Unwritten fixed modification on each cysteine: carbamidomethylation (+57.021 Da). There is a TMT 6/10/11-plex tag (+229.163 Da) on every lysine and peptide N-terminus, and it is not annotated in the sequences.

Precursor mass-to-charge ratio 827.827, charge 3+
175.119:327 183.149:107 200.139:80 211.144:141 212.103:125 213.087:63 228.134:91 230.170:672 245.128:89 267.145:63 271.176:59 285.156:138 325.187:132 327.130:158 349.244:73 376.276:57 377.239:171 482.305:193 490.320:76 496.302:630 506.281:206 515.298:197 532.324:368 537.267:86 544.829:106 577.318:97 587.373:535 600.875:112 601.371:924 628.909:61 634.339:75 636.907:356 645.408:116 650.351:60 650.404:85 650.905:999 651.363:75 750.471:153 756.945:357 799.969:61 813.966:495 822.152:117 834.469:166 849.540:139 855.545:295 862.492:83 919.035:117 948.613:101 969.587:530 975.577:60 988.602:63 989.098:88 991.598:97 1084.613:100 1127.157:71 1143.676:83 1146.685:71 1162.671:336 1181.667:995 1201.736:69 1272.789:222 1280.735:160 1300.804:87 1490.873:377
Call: FEAGKPIVPDNPIIPFIR (confidence 99%)
Bond coverage: 15 of 17 | Precursor neutral mass: 2480.459 Da | Stretches of unproven order: P15-I17
Ion assignments:
175.119  y1
532.324  y4
645.408  y5
855.545  y7
969.587  y8
1084.613  y9
1181.667  y10
1280.735  y11
1490.873  y13
988.602  y16^2
377.239  b1
506.281  b2
577.318  b3
634.339  b4
991.598  b5
496.302  b5^2
544.829  b6^2
1201.736  b7
601.371  b7^2
1300.804  b8
650.905  b8^2
756.945  b10^2
813.966  b11^2
862.492  b12^2
919.035  b13^2
975.577  b14^2
271.176  y2-NH3
515.298  y4-NH3
349.244  a1
822.152  precursor-NH3^3
183.149  internal PI-CO
211.144  internal PI
212.103  internal NP
213.087  internal PD
245.128  internal PF
325.187  internal NPI
327.130  internal PDN
537.267  internal PDNPI
650.351  internal PDNPII
230.170  whole tag
989.098  y16^2 iso1

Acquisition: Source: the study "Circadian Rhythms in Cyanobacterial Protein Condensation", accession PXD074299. The specimen is from Synechococcus elongatus PCC 7942 = FACHB-805. Conditions of this sample: strain: PCC 7942; time: dusk; extract: insoluble pellet fraction. enzyme=trypsin. Fragmentation was carried out by HCD, with Orbitrap Fusion Lumos as the instrument.